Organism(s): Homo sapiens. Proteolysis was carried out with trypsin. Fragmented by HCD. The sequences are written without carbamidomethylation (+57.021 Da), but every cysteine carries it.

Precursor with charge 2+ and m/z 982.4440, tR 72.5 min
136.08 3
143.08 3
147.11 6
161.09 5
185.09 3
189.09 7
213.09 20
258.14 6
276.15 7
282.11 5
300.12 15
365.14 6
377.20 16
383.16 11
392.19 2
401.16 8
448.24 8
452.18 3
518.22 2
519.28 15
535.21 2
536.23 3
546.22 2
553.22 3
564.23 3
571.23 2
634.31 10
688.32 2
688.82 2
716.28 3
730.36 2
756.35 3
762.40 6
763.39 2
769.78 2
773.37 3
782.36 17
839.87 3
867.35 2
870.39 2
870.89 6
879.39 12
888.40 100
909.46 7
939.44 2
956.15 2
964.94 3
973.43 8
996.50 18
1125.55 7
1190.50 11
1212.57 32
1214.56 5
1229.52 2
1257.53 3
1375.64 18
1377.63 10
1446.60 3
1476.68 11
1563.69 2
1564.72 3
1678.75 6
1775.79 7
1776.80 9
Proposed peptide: STPDSTYSESFKDAATEK
Confidence in the match: very strong
Theoretical neutral mass: 1962.8694 Da | Matched intensity: 82% | Backbone bonds with an ion: 16 of 17 | Organism: Homo sapiens
Peak identities:
136.08 3 imm(Y)
143.08 3 AA internal
147.11 6 y(1)
161.09 5 a(2)
185.09 3 PD-CO internal
189.09 7 b(2)
213.09 20 PD internal
258.14 6 a(3)
276.15 7 y(2)
282.11 5 PDS-H2O internal
300.12 15 PDS internal
365.14 6 n/a
377.20 16 y(3)
383.16 11 b(4)-H2O
392.19 2 n/a
401.16 8 b(4)
448.24 8 y(4)
452.18 3 n/a
518.22 2 n/a
519.28 15 y(5)
535.21 2 n/a
536.23 3 n/a
546.22 2 n/a
553.22 3 n/a
564.23 3 PDSTY internal
571.23 2 b(6)-H2O
634.31 10 y(6)
688.32 2 y(12)(2+)
688.82 2 y(12)(2+) isotope
716.28 3 n/a
730.36 2 n/a
756.35 3 n/a
762.40 6 y(7)
763.39 2 n/a
769.78 2 n/a
773.37 3 n/a
782.36 17 y(14)(2+)
839.87 3 y(15)(2+)
867.35 2 n/a
870.39 2 n/a
870.89 6 n/a
879.39 12 y(16)-H2O(2+)
888.40 100 y(16)(2+)
909.46 7 y(8)
939.44 2 n/a
956.15 2 n/a
964.94 3 n/a
973.43 8 p-H2O(2+)
996.50 18 y(9)
1125.55 7 y(10)
1190.50 11 n/a
1212.57 32 y(11)
1214.56 5 n/a
1229.52 2 n/a
1257.53 3 n/a
1375.64 18 y(12)
1377.63 10 n/a
1446.60 3 n/a
1476.68 11 y(13)
1563.69 2 y(14)
1564.72 3 n/a
1678.75 6 y(15)
1775.79 7 y(16)
1776.80 9 y(16) isotope